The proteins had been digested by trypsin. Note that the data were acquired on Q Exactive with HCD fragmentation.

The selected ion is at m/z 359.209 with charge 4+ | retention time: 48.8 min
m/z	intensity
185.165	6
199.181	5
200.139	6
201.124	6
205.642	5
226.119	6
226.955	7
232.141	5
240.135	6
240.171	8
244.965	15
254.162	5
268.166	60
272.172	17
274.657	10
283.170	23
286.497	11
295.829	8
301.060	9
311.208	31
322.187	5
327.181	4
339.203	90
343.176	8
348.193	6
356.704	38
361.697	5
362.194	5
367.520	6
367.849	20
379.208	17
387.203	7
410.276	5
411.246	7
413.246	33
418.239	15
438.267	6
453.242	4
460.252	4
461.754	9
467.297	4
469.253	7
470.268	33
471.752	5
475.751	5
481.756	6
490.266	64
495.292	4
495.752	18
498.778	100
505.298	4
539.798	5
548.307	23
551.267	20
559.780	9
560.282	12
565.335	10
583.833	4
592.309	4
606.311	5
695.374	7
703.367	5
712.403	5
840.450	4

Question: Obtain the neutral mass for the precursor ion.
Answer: 1432.807 Da, where the mass equals 4 times (m/z − 1.00728).

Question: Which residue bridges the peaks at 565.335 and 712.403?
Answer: Observed 147.068, residue mass 147.068, matched to phenylalanine (F).

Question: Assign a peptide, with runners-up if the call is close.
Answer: PGLAVGNLFHRPR - 99%

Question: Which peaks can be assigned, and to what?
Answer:
ion	m/z
y2 +PR	272.17
y4 +HR	565.34
y4^2	283.17
y5 +F	712.40
y5^2	356.70
y6^2 +L	413.25
y7^2 +N	470.27
y8^2 +G	498.78
y9^2 +V	548.31
y10^2 +A	583.83
b3 +PGL	268.17
b4 +A	339.20
b5 +V	438.27
b6 +G	495.29
y2-H2O	254.16
y3-NH3	411.25
y4-NH3^2	274.66
y5-NH3	695.37
y5-NH3^2	348.19
y7-NH3^2	461.75
y8-NH3^2	490.27
y9-NH3^2	539.80
b7-NH3	592.31
a3	240.17
a4	311.21
a5	410.28
a6	467.30

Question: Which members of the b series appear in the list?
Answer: b3, b4, b5 and b6.

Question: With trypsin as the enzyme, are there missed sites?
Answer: Zero.

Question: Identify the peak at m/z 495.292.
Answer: The ion b6 gives the peak at m/z 495.292; it corresponds to the first 6 residues (PGLAVG), charge 1+.